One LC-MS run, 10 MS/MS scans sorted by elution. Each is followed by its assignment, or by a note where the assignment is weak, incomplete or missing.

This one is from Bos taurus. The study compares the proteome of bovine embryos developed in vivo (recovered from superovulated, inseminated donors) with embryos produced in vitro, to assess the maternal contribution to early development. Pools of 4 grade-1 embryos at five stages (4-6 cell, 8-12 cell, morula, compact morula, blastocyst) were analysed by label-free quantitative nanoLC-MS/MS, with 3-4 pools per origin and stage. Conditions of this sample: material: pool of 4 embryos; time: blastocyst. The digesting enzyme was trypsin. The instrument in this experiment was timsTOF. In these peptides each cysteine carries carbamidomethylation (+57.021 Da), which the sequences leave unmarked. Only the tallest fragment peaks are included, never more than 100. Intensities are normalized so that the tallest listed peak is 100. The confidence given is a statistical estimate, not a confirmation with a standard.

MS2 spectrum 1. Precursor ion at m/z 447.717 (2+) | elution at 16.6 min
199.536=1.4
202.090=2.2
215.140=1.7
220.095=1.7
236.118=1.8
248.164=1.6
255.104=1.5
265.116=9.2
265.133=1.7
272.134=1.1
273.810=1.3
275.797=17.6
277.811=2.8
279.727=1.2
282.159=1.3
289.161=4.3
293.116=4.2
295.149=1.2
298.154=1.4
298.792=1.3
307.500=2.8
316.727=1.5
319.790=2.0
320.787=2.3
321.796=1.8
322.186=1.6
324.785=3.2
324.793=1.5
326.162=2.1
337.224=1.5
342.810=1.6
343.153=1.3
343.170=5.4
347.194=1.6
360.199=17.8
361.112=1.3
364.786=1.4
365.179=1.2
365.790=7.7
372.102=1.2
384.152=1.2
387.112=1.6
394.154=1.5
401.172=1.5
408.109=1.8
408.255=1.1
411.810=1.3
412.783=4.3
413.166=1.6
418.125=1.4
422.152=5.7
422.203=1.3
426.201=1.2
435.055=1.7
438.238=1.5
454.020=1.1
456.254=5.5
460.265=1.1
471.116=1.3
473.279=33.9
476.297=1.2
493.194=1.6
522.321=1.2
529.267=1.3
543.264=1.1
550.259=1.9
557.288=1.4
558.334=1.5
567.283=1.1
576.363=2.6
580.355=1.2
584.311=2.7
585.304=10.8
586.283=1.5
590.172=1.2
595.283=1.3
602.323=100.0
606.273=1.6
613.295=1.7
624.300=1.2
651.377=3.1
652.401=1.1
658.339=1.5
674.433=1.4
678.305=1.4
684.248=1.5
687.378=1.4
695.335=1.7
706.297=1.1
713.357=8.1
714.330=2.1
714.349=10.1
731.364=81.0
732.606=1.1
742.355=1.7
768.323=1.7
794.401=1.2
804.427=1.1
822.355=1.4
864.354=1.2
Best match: YEEIGQR [60%]; or YEIEGQR [15%]
Two adjacent residues could be the other way round.
Matched peaks, taking the likeliest candidate: 360.199 (y3 +GQR) | 473.279 (y4 +I) | 602.323 (y5 +E) | 731.364 (y6 +E) | 293.116 (b2 +YE) | 422.152 (b3 +E) | 343.170 (y3-NH3) | 456.254 (y4-NH3) | 584.311 (y5-H2O) | 585.304 (y5-NH3) | 713.357 (y6-H2O) | 714.349 (y6-NH3) | 265.116 (a2) | 394.154 (a3)

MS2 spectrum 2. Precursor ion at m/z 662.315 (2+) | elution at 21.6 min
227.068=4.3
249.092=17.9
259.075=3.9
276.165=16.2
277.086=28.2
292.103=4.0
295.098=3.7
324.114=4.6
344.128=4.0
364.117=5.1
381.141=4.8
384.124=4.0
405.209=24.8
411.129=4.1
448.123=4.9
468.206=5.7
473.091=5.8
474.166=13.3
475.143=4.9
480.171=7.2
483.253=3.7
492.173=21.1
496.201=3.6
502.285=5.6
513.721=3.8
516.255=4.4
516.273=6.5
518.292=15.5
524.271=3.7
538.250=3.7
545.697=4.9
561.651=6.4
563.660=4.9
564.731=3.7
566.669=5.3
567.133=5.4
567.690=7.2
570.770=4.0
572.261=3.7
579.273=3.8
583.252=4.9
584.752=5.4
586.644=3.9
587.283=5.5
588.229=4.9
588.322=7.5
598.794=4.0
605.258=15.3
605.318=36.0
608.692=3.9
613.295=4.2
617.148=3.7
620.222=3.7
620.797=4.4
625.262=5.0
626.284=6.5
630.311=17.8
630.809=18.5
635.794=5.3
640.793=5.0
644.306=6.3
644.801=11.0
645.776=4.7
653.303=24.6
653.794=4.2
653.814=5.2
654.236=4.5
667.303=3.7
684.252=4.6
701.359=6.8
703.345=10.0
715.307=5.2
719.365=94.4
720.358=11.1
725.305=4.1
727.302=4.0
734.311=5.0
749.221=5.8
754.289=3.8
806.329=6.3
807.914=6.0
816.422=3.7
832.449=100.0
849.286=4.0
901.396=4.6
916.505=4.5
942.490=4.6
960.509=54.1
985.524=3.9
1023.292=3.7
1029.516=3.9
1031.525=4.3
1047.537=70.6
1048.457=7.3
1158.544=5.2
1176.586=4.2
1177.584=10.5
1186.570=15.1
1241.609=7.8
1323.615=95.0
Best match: M[Oxidation]ESQINSLETR [99%]
Mods: oxidation on M1
Chemical formula: C52H90N16O22S
Matched peaks: 276.165 (y2 +TR) | 405.209 (y3 +E) | 518.292 (y4 +L) | 605.318 (y5 +S) | 719.365 (y6 +N) | 832.449 (y7 +I) | 960.509 (y8 +Q) | 1047.537 (y9 +S) | 524.271 (y9++) | 1176.586 (y10 +E) | 277.086 (b2 +M[Oxidation]E) | 364.117 (b3 +S) | 492.173 (b4 +Q) | 605.258 (b5 +I) | 806.329 (b7 +NS) | 1048.457 (b9 +LE) | 701.359 (y6-H2O) | 942.490 (y8-H2O) | 1029.516 (y9-H2O) | 259.075 (b2-H2O) | 474.166 (b4-H2O) | 475.143 (b4-NH3) | 588.229 (b5-NH3) | 901.396 (b8-H2O) | 249.092 (a2) | 630.311 (p-CH4SO++) | 653.303 (p-H2O++) | 653.794 (p-NH3++) | 1323.615 (p) | 630.809 (p-CH4SO++ isotope)

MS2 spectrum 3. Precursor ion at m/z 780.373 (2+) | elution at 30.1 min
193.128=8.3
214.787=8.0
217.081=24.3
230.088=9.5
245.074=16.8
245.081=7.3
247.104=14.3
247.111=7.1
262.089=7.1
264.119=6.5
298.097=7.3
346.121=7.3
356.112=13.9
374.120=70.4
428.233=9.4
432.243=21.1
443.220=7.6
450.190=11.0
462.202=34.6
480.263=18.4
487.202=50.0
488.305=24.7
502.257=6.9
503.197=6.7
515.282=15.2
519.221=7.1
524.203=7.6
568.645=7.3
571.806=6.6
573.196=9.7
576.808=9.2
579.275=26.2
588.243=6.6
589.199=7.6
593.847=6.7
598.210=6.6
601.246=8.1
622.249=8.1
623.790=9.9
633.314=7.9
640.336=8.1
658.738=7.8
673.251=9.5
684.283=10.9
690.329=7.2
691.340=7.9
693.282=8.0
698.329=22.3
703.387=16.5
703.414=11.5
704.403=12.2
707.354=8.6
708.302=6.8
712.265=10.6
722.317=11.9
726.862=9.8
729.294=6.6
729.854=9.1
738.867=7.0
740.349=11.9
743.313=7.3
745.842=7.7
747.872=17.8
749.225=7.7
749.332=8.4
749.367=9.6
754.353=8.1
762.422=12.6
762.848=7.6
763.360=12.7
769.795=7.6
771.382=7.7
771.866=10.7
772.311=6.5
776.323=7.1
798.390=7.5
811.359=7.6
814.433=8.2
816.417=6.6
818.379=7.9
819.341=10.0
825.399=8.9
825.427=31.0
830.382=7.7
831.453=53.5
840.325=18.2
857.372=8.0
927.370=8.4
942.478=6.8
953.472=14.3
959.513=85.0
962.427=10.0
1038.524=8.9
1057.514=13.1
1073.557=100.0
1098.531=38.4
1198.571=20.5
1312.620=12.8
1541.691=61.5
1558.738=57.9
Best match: DEEINQQSQLVEK [90%]
Mods: none
Chemical formula: C64H106N18O27
Matched peaks: 488.305 (y4) | 703.387 (y6 +SQ) | 831.453 (y7 +Q) | 959.513 (y8 +Q) | 480.263 (y8++) | 1073.557 (y9 +N) | 245.074 (b2 +DE) | 374.120 (b3 +E) | 487.202 (b4 +I) | 601.246 (b5 +N) | 729.294 (b6 +Q) | 857.372 (b7 +Q) | 814.433 (y7-NH3) | 942.478 (y8-NH3) | 356.112 (b3-H2O) | 712.265 (b6-NH3) | 840.325 (b7-NH3) | 927.370 (b8-NH3) | 217.081 (a2) | 346.121 (a3) | 771.382 (p-H2O++) | 771.866 (p-NH3++)
Probably mixed in: VM[Oxidation]NTGSQFVM[Oxidation]EGVK [z=2] - 247.111 (b2) | 432.243 (y4) | 462.202 (b4) | 519.221 (b5) | 579.275 (y5) | 953.472 (y8) | 1198.571 (y11) | 1312.620 (y12)

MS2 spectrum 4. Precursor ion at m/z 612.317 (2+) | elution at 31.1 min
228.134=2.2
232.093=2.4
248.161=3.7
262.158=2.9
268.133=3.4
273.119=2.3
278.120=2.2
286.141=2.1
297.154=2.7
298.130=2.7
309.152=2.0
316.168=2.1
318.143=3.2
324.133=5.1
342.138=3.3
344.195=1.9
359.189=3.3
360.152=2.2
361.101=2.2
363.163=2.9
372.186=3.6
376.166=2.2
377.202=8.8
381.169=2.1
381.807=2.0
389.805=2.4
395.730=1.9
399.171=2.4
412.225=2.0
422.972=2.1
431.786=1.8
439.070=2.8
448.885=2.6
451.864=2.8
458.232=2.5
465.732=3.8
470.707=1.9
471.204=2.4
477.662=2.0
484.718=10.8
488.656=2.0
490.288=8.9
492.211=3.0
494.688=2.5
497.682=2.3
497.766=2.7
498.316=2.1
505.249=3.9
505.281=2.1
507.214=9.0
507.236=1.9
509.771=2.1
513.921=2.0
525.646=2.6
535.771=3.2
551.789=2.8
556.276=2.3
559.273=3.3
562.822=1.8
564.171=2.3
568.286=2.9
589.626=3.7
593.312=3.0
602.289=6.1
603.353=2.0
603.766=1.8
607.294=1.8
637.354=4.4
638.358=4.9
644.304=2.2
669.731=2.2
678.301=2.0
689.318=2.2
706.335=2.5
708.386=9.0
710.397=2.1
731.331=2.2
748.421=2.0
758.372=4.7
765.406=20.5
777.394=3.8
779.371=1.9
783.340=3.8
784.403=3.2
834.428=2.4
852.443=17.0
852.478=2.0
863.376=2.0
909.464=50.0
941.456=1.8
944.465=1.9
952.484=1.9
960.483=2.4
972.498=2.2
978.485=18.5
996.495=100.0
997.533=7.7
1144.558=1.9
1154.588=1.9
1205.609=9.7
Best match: AGVSGSGAFIETK [99%]
Mods: none
Chemical formula: C53H86N14O19
Matched peaks: 248.161 (y2 +TK) | 377.202 (y3 +E) | 490.288 (y4 +I) | 637.354 (y5 +F) | 708.386 (y6 +A) | 765.406 (y7 +G) | 852.443 (y8 +S) | 909.464 (y9 +G) | 996.495 (y10 +S) | 228.134 (b3 +AGV) | 372.186 (b5 +SG) | 359.189 (y3-H2O) | 834.428 (y8-H2O) | 978.485 (y10-H2O) | 568.286 (y12-NH3++) | 297.154 (b4-H2O) | 232.093 (int. SGS) | 273.119 (int. GSGA) | 363.163 (int. SGAF)

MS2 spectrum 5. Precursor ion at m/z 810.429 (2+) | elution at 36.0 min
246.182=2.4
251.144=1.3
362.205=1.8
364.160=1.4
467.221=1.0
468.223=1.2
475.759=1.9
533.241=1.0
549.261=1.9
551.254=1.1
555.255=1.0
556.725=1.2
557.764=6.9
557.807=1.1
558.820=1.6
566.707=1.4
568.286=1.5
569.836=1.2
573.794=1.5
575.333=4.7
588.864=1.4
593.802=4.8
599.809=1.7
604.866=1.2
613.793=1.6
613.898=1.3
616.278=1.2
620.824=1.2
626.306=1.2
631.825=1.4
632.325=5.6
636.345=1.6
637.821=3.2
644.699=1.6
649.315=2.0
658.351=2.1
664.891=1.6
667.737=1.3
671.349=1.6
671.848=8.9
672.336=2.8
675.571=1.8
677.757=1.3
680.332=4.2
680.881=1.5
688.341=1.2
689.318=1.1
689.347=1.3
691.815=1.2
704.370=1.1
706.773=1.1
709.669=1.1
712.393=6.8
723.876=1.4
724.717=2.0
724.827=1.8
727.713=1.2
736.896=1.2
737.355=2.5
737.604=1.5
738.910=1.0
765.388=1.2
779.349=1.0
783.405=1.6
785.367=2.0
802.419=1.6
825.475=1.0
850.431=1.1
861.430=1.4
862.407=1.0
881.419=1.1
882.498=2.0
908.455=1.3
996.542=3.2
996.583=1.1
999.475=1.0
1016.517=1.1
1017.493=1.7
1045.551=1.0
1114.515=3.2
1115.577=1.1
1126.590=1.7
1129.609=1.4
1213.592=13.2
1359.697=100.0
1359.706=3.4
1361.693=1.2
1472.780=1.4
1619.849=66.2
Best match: FIPHENGIHTIDVK [90%]
Mods: none
Chemical formula: C74H114N20O21
Matched peaks: 246.182 (y2 +VK) | 575.333 (y5 +TID) | 712.393 (y6 +H) | 825.475 (y7 +I) | 882.498 (y8 +G) | 996.542 (y9 +N) | 631.825 (y11++ +HE) | 1359.706 (y12 +P) | 1472.780 (y13 +I) | 736.896 (y13++) | 908.455 (b8) | 573.794 (b10++ +HT) | 671.349 (y12-H2O++) | 671.848 (y12-NH3++) | 1619.849 (p)

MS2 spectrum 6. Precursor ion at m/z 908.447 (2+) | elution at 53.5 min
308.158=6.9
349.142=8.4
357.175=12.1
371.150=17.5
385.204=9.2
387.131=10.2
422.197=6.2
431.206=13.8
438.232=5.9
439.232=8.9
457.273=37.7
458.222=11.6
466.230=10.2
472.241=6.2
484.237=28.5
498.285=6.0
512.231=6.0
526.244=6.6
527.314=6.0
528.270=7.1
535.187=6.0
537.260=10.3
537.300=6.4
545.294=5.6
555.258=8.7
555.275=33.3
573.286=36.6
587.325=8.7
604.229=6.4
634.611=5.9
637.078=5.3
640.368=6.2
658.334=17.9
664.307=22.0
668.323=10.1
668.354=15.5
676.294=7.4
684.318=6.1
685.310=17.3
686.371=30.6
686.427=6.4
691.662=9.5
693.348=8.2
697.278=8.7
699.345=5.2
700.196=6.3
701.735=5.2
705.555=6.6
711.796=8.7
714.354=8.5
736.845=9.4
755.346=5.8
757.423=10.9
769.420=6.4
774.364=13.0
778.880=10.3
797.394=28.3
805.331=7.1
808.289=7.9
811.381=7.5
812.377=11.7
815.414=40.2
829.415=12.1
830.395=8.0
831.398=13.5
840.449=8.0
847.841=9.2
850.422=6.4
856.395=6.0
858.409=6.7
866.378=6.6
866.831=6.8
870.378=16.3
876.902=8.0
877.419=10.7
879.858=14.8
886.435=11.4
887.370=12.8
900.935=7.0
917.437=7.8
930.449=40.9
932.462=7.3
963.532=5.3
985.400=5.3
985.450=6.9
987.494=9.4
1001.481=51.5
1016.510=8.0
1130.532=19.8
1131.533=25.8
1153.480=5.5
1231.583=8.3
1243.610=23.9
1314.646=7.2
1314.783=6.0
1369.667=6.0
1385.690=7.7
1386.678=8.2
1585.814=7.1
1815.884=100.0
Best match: ETISAALEATENEPVNK [99%]
Mods: none
Chemical formula: C76H126N20O31
Matched peaks: 457.273 (y4) | 829.415 (y7 +ENE) | 930.449 (y8 +T) | 1001.481 (y9 +A) | 1130.532 (y10 +E) | 1243.610 (y11 +L) | 1314.646 (y12 +A) | 1385.690 (y13 +A) | 693.348 (y13++) | 1585.814 (y15 +IS) | 431.206 (b4) | 573.286 (b6 +AA) | 686.371 (b7 +L) | 815.414 (b8 +E) | 886.435 (b9 +A) | 987.494 (b10 +T) | 811.381 (y7-H2O) | 812.377 (y7-NH3) | 484.237 (b5-H2O) | 555.275 (b6-H2O) | 668.354 (b7-H2O) | 797.394 (b8-H2O) | 545.294 (a6) | 1815.884 (p) | 385.204 (int. AALE) | 1131.533 (y10 isotope)

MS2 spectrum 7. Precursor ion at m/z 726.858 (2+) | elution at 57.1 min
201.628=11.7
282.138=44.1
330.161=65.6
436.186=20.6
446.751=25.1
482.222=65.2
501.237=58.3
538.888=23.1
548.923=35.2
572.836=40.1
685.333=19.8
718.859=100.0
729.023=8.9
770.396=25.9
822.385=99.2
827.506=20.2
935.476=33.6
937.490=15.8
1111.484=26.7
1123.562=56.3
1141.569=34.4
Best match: DITSTIHFEAYR [90%]
Mods: none
Chemical formula: C65H97N17O21
Matched peaks: 685.333 (y5) | 822.385 (y6 +H) | 935.476 (y7 +I) | 1123.562 (y9 +ST) | 330.161 (b3 +DIT)

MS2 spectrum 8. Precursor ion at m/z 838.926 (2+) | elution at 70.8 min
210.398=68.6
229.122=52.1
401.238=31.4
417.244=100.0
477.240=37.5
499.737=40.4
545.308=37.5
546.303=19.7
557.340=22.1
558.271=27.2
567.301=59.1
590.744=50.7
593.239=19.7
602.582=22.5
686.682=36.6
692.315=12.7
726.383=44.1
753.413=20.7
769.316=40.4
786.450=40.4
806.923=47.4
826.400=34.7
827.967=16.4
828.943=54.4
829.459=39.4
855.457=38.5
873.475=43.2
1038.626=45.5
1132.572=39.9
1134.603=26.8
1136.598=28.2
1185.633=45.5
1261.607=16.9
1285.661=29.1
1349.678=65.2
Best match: EVVTDLM[Oxidation]SQIQELR [99%]
Mods: oxidation on M7
Chemical formula: C70H121N19O26S
Matched peaks: 417.244 (y3 +ELR) | 545.308 (y4 +Q) | 786.450 (y6 +QI) | 873.475 (y7 +S) | 567.301 (y9++ +LM[Oxidation]) | 1349.678 (y11 +TD) | 229.122 (b2 +EV) | 1132.572 (b10) | 855.457 (y7-H2O)

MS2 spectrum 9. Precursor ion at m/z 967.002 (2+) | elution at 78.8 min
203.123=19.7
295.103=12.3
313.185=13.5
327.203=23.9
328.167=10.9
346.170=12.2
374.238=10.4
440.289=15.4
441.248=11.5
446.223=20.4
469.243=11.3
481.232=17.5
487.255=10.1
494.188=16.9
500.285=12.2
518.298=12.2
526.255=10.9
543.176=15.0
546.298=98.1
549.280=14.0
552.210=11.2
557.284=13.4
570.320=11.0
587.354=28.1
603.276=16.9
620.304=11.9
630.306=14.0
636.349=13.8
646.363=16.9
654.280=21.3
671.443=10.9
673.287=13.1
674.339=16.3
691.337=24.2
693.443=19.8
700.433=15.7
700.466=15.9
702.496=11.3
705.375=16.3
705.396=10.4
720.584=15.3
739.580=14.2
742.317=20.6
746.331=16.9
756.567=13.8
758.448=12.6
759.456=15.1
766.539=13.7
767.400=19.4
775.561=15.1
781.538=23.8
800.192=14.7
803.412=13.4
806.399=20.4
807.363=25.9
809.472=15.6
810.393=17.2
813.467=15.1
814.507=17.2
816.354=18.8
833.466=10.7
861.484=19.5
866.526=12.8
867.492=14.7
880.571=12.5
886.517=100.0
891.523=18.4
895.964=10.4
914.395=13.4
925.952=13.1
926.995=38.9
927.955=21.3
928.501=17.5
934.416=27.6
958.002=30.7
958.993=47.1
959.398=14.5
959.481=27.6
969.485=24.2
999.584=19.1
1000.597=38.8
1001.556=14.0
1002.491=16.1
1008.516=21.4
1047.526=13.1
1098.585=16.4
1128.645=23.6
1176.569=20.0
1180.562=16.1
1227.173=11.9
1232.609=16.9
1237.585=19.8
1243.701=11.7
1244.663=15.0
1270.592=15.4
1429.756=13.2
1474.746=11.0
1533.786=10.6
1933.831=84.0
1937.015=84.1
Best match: AAAVSSGFDGAIQLVSLNGR [99%]
Mods: none
Chemical formula: C83H137N25O28
Matched peaks: 546.298 (y5) | 758.448 (y7 +LV) | 886.517 (y8 +Q) | 999.584 (y9 +I) | 1533.786 (y15) | 767.400 (y15++) | 895.964 (y18++ +AVS) | 313.185 (b4) | 487.255 (b6 +SS) | 691.337 (b8 +GF) | 934.416 (b11 +DGA) | 1047.526 (b12 +I) | 1474.746 (b16) | 1429.756 (y14-NH3) | 469.243 (b6-H2O) | 526.255 (b7-H2O) | 958.002 (p-H2O++)

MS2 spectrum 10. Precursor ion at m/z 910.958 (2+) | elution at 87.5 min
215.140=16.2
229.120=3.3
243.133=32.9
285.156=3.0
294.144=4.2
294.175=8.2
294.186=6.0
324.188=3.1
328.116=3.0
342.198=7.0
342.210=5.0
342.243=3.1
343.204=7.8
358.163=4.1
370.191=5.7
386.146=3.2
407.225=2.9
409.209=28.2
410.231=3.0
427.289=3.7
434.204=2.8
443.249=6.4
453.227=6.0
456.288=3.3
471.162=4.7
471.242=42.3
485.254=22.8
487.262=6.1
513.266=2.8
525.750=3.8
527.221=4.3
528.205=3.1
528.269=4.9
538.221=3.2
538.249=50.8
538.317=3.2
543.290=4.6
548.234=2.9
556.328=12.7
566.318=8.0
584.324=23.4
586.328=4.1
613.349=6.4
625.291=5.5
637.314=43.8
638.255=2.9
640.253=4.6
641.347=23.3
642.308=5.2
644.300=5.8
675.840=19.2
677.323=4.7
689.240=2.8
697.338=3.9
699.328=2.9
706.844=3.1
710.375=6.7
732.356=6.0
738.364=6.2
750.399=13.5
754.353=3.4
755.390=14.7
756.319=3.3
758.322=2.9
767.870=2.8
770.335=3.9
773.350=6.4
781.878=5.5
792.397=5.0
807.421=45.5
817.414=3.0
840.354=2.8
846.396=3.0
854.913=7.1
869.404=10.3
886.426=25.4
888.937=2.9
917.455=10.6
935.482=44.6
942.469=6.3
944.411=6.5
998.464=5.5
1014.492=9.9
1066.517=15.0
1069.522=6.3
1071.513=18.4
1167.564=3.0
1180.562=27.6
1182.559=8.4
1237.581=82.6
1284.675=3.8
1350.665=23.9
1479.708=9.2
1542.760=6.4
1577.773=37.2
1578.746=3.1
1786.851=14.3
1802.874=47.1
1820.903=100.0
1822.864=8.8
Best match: LEVELGNMQGLVEDFK [99%]
Mods: none
Chemical formula: C80H129N19O27S
Matched peaks: 409.209 (y3 +DFK) | 538.249 (y4 +E) | 637.314 (y5 +V) | 750.399 (y6 +L) | 807.421 (y7 +G) | 935.482 (y8 +Q) | 1066.517 (y9 +M) | 1180.562 (y10 +N) | 1237.581 (y11 +G) | 1350.665 (y12 +L) | 675.840 (y12++) | 1479.708 (y13 +E) | 243.133 (b2 +LE) | 342.198 (b3 +V) | 471.242 (b4 +E) | 584.324 (b5 +L) | 641.347 (b6 +G) | 755.390 (b7 +N) | 886.426 (b8 +M) | 1014.492 (b9 +Q) | 1071.513 (b10 +G) | 324.188 (b3-H2O) | 453.227 (b4-H2O) | 566.318 (b5-H2O) | 738.364 (b7-NH3) | 869.404 (b8-NH3) | 1167.564 (b11-NH3) | 215.140 (a2) | 443.249 (a4) | 556.328 (a5) | 613.349 (a6) | 1820.903 (p) | 285.156 (int. LGN)